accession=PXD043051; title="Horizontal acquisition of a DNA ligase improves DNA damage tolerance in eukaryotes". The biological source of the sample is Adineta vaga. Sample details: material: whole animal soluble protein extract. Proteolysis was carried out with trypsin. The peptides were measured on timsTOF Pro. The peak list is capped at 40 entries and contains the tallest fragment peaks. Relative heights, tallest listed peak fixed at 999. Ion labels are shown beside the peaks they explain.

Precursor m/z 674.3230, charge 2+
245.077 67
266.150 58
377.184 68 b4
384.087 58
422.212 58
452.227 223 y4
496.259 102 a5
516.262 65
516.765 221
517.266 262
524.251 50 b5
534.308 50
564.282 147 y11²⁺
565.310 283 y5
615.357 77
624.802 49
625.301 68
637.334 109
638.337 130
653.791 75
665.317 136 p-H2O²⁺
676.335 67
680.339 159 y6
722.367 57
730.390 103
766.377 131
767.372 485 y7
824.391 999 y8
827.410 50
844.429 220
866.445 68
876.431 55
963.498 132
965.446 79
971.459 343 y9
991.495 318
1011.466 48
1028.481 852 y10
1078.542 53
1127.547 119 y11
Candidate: GYVGFGSDIGGYR [firm, 99%]
Mods: none
Precursor mass error: +4.4 ppm
Bonds covered: 8 of 12
Neutral mass: 1346.631 Da